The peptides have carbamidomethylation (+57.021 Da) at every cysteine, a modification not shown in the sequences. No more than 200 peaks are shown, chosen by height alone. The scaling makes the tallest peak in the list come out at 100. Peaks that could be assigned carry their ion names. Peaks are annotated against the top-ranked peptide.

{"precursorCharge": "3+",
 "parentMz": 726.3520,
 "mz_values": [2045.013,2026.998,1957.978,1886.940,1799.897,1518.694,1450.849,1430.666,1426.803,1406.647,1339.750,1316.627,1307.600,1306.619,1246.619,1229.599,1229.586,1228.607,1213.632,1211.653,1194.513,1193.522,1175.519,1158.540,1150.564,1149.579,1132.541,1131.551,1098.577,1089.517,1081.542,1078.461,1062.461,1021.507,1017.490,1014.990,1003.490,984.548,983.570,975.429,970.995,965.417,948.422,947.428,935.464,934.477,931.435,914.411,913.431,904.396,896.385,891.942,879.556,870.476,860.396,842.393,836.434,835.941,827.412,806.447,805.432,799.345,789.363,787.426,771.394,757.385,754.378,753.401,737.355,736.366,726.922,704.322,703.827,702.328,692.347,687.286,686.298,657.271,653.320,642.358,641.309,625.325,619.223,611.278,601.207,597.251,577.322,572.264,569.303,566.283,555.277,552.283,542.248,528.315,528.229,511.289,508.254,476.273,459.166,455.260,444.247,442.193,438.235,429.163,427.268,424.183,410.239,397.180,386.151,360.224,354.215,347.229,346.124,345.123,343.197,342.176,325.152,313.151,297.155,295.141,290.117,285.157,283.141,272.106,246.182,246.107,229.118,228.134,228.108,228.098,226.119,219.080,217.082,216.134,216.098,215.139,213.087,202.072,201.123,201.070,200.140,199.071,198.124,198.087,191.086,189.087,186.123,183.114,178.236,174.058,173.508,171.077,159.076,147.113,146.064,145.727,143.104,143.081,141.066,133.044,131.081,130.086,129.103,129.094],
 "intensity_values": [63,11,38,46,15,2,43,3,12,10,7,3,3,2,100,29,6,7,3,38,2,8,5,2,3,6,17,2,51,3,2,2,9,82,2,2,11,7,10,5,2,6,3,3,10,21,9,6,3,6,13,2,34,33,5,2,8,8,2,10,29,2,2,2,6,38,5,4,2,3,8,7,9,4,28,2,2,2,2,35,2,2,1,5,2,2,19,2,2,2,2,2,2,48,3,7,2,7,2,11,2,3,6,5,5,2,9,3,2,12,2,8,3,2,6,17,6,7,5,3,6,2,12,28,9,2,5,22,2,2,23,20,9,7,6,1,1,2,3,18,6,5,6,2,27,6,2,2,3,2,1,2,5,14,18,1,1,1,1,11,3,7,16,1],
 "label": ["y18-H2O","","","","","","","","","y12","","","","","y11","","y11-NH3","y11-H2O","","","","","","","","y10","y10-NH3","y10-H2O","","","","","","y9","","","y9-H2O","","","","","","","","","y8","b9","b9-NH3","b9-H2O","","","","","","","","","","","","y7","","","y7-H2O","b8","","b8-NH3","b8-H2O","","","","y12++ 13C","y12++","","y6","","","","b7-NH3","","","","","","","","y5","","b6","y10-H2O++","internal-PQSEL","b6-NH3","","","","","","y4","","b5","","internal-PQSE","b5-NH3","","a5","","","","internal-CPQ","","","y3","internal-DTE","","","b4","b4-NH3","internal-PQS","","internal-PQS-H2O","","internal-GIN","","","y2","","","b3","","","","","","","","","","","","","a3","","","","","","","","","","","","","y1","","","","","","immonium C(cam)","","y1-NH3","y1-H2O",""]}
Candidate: GGINLNTTCPQSELDTETVK, very strong
Modifications: only the fixed ones; Mass error: +1.1 ppm; Share of listed intensity explained: 39%; Backbone bonds with an ion: 16 of 19; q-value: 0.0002; From protein: GTP-binding protein 128up (LOC113493048, A0A7E5VEE5); Residues: 186-205; Organism: Trichoplusia ni; Measured neutral mass: 2176.034 Da

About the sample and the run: Organisms in this study: Spodoptera frugiperda and Trichoplusia ni. Experimental condition: strain: High Five; material: cells; extract: tryptic peptides, high pH reversed-phase prefractionated; method: MaxQuant Andromeda peak list, HCD FTMS. The digesting enzyme was trypsin. Processing: isotope clusters collapsed and converted to charge 1; other peaks left as measured.